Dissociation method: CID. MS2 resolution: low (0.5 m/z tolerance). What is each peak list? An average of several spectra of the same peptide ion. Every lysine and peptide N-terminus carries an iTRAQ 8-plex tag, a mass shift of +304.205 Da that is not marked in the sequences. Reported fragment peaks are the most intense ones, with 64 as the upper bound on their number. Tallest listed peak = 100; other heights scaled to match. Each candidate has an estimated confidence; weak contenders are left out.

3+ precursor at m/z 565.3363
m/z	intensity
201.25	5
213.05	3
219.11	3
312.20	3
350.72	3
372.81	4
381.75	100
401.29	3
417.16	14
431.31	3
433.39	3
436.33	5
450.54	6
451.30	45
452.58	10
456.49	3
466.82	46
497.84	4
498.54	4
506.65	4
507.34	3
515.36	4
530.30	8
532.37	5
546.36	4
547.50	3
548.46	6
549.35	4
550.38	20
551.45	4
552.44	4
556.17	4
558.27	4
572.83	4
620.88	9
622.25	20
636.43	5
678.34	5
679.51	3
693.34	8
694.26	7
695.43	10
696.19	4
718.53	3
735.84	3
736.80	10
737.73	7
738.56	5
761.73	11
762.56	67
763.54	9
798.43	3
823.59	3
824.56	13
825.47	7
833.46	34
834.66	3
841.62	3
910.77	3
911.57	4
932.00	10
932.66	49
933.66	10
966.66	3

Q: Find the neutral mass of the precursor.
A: Result 1692.987 Da; calc: (m/z − 1.00728) × 3.

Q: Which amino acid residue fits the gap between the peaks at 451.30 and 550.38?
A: Observed 99.08, residue mass 99.07, matched to valine (V).

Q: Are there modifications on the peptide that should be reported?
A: No modifications to list.

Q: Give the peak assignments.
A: {"y1 +K": 451.30, "y2 +V": 550.38, "y4 +PD": 762.56, "y4^2": 381.75, "y5^2 +V": 431.31, "b4": 718.53, "b5 +D": 833.46, "b5^2": 417.16, "b6 +V": 932.66, "b6^2": 466.82, "b9^2 +PDV": 622.25, "y2 M+1": 551.45, "y4 M+1": 763.54, "b5 M+1": 834.66, "b6 M+1": 933.66}

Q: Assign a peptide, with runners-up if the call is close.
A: {"QVSVDVPDVK": "99%"}

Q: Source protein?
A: ATP-dependent zinc metalloprotease FTSH 2, chloroplastic (FTSH2, O80860), residues 391 to 400; number of other genes with the same peptide: 1.